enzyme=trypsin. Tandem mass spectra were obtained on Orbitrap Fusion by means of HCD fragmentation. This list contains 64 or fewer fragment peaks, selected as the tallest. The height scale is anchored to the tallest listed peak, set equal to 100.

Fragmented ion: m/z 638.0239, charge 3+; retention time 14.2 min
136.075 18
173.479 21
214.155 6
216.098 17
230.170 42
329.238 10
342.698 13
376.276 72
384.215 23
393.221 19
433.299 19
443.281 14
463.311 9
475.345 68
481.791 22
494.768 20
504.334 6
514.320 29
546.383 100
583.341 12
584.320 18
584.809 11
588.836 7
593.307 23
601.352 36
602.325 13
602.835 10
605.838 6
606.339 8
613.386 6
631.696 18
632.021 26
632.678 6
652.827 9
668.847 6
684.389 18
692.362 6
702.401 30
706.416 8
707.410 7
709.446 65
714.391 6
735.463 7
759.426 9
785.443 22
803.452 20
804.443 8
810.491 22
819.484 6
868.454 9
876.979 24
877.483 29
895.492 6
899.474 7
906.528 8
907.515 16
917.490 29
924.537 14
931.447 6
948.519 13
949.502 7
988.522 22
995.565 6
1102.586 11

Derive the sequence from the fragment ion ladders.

The precursor appears at m/z 638.0239 with charge 3+; its neutral mass is 1911.050 Da.

y ions in order from the C-terminus, measured from water plus a proton (19.018):
y1 376.276: +357.258 = K(+229.16)
y2 475.345: +99.069 = V
y3 546.383: +71.038 = A
y4 709.446: +163.063 = Y
y5 810.491: +101.045 = T
y6 924.537: +114.046 = N
y7 995.565: +71.028 = A
The whole peptide (MH+) lies 916.49 above the last y ion, matching a gap (residues unknown)

Take a proton (1.007) as the start and read the b series from the N-terminus:
b(n) 443.281: +442.274 = a gap that fits G + R, or N + V, after taking off the terminal +229.16 (order open)
b(n) 514.320: +71.039 = A
b(n) 601.352: +87.032 = S
b(n) 702.401: +101.049 = T
b(n) 803.452: +101.051 = T
b(n) 917.490: +114.038 = N
b(n) 988.522: +71.032 = A

Sequence with mass gaps: [442.274]ASTTNANTYAVK[TMT6plex].

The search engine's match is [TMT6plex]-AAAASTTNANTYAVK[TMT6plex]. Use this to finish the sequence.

Gap 442.274 -> [TMT6plex]-AAA (442.274)
Its calculated mass is 1911.047 Da, and the precursor gives 1911.050.

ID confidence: 99%
Matched peaks:
* 136.08 = immonium Y
* 216.10 = internal TN
* 230.17 = cleaved tag
* 376.28 = y1
* 443.28 = b3
* 475.35 = y2
* 514.32 = b4
* 546.38 = y3
* 583.34 = b5-H2O
* 601.35 = b5
* 605.84 = y9++
* 606.34 = y9++ iso1
* 632.02 = prec-H2O+++
* 684.39 = b6-H2O
* 702.40 = b6
* 709.45 = y4
* 785.44 = b7-H2O
* 803.45 = b7
* 810.49 = y5
* 899.47 = b8-H2O
* 906.53 = y6-H2O
* 907.52 = y6-NH3
* 917.49 = b8
* 924.54 = y6
* 988.52 = b9
* 995.57 = y7